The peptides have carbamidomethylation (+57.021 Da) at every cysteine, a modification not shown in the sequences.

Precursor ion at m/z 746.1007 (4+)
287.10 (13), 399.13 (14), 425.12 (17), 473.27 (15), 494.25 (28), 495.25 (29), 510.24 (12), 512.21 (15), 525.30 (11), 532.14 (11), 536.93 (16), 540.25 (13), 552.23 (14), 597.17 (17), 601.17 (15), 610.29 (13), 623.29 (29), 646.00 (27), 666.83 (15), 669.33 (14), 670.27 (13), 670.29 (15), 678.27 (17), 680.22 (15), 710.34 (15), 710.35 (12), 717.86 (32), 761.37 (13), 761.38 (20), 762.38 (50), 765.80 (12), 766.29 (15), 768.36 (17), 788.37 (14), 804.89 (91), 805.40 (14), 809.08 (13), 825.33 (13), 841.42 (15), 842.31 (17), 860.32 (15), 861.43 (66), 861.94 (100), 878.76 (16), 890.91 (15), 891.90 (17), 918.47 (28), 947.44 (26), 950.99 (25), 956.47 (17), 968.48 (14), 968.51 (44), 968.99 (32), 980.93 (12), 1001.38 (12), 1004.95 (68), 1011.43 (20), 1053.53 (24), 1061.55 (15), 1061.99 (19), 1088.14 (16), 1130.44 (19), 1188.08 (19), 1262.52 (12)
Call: ESDEGDNLWTLLSSPSTHHIGVCSLAR - fairly confident, 90%
Formula: C126H197N37O45S
Error: -8.3 ppm
Share of listed intensity explained: 38%
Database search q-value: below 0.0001
Observed mass: 2980.374 Da
Peak annotations:
287.10 13 int. GDN
399.13 14 unknown
425.12 17 unknown
473.27 15 unknown
494.25 28 unknown
495.25 29 unknown
510.24 12 unknown
512.21 15 unknown
525.30 11 unknown
532.14 11 unknown
536.93 16 y15+++
540.25 13 unknown
552.23 14 unknown
597.17 17 unknown
601.17 15 unknown
610.29 13 unknown
623.29 29 unknown
646.00 27 y18+++
666.83 15 unknown
669.33 14 y12++
670.27 13 unknown
670.29 15 unknown
678.27 17 unknown
680.22 15 unknown
710.34 15 unknown
710.35 12 unknown
717.86 32 y13++
761.37 13 unknown
761.38 20 y14++
762.38 50 y7
765.80 12 unknown
766.29 15 unknown
768.36 17 unknown
788.37 14 unknown
804.89 91 y15++
805.40 14 unknown
809.08 13 unknown
825.33 13 unknown
841.42 15 unknown
842.31 17 b8-H2O
860.32 15 b8
861.43 66 y16++
861.94 100 y16++ iso1
878.76 16 unknown
890.91 15 unknown
891.90 17 unknown
918.47 28 unknown
947.44 26 unknown
950.99 25 unknown
956.47 17 unknown
968.48 14 unknown
968.51 44 y18++
968.99 32 unknown
980.93 12 unknown
1001.38 12 unknown
1004.95 68 unknown
1011.43 20 unknown
1053.53 24 unknown
1061.55 15 y19++
1061.99 19 unknown
1088.14 16 unknown
1130.44 19 b10-NH3
1188.08 19 unknown
1262.52 12 unknown

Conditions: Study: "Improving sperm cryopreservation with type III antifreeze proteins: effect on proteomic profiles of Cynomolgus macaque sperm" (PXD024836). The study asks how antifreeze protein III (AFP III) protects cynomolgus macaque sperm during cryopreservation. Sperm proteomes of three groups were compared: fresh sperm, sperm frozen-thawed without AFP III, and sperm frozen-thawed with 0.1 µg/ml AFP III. Conditions of this sample: organism: Macaca fascicularis; material: sperm. Proteins were subjected to digestion with trypsin. Analysis was carried out on timsTOF Pro.